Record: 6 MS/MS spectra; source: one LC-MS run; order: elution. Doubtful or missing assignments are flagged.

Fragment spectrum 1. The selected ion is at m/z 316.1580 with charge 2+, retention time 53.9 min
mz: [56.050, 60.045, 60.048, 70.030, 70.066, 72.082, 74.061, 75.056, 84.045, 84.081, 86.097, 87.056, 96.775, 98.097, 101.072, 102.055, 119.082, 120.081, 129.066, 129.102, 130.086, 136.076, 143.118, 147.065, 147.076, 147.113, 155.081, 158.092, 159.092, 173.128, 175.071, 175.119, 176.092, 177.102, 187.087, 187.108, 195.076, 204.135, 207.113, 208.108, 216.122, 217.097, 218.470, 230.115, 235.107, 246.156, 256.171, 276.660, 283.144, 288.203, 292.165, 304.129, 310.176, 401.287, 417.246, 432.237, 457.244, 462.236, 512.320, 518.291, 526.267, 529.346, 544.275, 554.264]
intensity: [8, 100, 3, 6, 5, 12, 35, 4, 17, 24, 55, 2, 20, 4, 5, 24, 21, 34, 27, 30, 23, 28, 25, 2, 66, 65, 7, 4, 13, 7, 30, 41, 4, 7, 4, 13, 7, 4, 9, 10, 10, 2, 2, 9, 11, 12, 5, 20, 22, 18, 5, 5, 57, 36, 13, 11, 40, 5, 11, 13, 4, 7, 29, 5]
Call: none found
Measured neutral mass: 630.301 Da

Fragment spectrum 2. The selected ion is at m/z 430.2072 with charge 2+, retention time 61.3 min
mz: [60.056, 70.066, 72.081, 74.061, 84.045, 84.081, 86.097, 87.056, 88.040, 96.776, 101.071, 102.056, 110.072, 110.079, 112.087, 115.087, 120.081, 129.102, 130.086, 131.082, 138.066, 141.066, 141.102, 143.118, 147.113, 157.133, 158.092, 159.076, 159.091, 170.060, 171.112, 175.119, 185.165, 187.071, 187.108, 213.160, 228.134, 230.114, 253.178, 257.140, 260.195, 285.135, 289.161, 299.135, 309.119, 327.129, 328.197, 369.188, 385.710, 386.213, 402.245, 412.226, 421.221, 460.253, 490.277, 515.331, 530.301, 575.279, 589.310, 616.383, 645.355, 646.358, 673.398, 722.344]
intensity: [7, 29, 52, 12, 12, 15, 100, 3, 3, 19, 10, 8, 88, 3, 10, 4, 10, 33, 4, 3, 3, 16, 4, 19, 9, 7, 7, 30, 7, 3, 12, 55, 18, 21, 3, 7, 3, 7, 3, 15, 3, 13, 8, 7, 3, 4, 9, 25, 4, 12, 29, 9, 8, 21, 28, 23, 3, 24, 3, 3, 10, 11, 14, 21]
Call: HFDGLDR 0.70
Measured neutral mass: 858.400 Da
Peak labels: 86.097 (Imm-L/I), 88.040 (Imm-D), 110.072 (Imm-H), 112.087 (Imm-R-NH3), 120.081 (Imm-F), 158.092 (y1-NH3), 175.119 (y1), 257.140 (a2), 285.135 (b2), 460.253 (y4), 575.279 (y5), 722.344 (y6)

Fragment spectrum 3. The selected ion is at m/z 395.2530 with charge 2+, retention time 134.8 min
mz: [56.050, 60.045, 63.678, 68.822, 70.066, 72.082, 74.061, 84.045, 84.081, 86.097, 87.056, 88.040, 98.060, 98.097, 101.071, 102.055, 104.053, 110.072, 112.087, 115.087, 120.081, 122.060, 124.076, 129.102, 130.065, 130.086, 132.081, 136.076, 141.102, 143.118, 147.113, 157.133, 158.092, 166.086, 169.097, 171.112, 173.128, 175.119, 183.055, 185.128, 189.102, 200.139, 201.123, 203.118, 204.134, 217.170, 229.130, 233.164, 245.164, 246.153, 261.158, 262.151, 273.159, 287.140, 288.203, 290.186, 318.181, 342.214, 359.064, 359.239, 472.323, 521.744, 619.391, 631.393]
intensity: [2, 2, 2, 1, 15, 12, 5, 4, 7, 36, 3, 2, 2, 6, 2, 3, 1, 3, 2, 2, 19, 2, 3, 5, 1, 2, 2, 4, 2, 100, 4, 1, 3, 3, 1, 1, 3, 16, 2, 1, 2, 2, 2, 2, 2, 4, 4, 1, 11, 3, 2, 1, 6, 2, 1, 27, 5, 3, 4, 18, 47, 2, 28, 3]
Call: FLGILAR 0.50
Measured neutral mass: 788.491 Da
Peak labels: 86.097 (Imm-L/I), 112.087 (Imm-R-NH3), 120.081 (Imm-F), 158.092 (y1-NH3), 175.119 (y1), 229.130 (y2-NH3), 233.164 (a2), 246.153 (y2), 261.158 (b2), 290.186 (a3), 318.181 (b3), 342.214 (y3-NH3), 359.239 (y3), 472.323 (y4)

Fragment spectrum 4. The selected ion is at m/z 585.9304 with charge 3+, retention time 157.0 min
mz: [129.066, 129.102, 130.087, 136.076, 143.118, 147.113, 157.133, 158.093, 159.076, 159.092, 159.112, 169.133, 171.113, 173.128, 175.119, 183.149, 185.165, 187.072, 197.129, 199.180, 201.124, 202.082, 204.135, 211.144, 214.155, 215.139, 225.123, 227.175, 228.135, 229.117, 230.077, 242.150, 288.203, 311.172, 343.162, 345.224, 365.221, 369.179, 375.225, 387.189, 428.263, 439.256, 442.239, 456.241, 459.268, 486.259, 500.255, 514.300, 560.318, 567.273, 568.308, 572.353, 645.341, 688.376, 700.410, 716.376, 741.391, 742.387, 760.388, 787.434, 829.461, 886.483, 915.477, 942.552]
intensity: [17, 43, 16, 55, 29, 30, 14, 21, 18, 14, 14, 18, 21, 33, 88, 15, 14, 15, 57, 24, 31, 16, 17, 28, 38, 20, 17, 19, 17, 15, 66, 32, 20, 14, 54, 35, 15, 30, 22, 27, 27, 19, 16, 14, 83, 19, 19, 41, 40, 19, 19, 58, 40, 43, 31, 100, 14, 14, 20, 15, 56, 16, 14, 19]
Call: no peptide assigned
Measured neutral mass: 1754.769 Da

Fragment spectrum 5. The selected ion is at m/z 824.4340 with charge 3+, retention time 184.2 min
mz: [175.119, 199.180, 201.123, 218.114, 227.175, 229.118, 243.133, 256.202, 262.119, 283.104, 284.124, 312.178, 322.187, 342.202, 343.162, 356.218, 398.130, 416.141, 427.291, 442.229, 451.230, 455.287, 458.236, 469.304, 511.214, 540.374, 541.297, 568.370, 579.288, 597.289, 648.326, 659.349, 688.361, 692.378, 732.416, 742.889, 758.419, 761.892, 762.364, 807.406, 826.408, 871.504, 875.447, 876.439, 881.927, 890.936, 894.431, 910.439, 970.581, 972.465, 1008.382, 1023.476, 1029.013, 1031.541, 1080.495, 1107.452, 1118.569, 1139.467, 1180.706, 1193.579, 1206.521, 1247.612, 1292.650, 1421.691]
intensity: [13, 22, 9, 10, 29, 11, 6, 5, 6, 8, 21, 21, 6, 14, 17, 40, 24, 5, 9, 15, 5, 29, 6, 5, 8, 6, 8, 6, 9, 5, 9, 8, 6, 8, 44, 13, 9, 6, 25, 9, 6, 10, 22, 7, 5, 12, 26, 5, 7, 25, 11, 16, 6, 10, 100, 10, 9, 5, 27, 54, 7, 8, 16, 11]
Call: none found
Measured neutral mass: 2470.280 Da
Some peaks fit a peptide that may have been co-isolated: LLEVLGESDIQEFR (2+, m/z 824.43): 175.119 (y1), 227.175 (b2), 322.187 (y2), 356.218 (b3), 451.230 (y3), 455.287 (b4), 568.370 (b5), 579.288 (y4), 894.431 (y7), 1023.476 (y8), 1080.495 (y9), 1193.579 (y10), 1292.650 (y11), 1421.691 (y12)

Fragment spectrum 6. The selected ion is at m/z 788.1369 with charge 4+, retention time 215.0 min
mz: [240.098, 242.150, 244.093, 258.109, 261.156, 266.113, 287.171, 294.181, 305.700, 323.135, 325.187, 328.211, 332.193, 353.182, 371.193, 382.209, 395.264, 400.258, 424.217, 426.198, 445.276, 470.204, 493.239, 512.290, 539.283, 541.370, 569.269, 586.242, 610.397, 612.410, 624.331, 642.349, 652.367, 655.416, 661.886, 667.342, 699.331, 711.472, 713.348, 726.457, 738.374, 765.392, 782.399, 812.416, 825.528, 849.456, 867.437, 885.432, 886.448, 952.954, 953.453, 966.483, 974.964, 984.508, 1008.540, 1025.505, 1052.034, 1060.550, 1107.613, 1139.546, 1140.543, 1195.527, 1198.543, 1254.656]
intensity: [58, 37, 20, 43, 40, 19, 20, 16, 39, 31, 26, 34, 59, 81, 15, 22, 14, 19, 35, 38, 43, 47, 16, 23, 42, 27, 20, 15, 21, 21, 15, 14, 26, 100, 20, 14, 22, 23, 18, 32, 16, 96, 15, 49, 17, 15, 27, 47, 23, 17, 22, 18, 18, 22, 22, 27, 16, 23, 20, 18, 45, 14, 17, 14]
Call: no confident match
Measured neutral mass: 3148.518 Da

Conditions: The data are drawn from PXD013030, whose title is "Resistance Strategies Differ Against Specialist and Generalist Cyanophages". Conditions of this sample: organism: Synechococcus; treatment: cyanophage infection. Protein cleavage by trypsin. Measured on Q Exactive (HCD).